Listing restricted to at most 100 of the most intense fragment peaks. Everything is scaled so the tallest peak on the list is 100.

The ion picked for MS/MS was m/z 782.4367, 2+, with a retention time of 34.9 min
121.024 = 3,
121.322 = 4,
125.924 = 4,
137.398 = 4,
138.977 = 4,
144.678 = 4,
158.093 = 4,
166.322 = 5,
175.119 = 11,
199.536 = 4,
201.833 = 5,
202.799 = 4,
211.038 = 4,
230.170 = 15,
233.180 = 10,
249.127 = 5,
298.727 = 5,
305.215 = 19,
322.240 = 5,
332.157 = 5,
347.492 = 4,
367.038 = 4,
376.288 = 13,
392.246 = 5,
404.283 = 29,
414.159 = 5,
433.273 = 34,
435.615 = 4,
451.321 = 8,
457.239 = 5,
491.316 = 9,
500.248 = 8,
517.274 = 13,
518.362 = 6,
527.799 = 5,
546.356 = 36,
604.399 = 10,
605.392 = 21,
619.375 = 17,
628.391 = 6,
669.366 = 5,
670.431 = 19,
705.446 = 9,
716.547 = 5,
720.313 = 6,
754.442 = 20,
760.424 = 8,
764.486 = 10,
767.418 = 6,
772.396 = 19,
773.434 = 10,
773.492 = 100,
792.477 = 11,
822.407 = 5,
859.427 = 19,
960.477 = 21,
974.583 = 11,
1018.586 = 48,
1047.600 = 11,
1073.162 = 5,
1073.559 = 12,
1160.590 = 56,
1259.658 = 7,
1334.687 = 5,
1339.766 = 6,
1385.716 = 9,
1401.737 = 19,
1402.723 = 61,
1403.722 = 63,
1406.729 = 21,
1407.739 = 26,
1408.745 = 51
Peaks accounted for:
* 158.093 = y1-NH3
* 175.119 = y1
* 305.215 = intact tag
* 332.157 = y3-NH3
* 376.288 = a1
* 404.283 = b1
* 491.316 = b2
* 500.248 = y5-NH3
* 517.274 = y5
* 604.399 = b3
* 705.446 = b4
* 764.486 = a5
* 772.396 = y8
* 773.434 = prec-H2O++
* 792.477 = b5
* 859.427 = y9
* 960.477 = y10
* 1047.600 = b8
* 1073.559 = y11
* 1160.590 = y12
What it could be:
- [TMTpro]-VSLTSPSAPASSR	0.99
Modified residues: a TMTpro tag on the N-terminus
Molecular formula: C60[13C]7H115N17[15N]2O23
Theoretical neutral mass: 1562.8589 Da
Mass error: -0.0 ppm
Matched intensity: 28%
Bonds covered: 7 of 12
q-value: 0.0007
From protein: Liprin-alpha-3 (Ppfia3, P60469)
Position in protein: 902-914
Species: Mus musculus
Neutral mass: 1562.859 Da
Order not fixed by the main ion series: P6-A8, P9-S12

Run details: The sample was sourced from Mus musculus. Streptavidin bead enrichment of biotinylated proteins, on-bead trypsin digestion, TMTpro labelling, pooling, high-pH reversed-phase fractionation (6 or 12 fractions); nanoLC on Accucore C18 with FAIMS on Orbitrap Exploris 480 or Ascend, HCD MS2. Conditions of this sample: extract: streptavidin-enriched biotinylated proteins; fraction: fraction 8. Peptides were produced with trypsin as the protease. Fragmentation was carried out by HCD.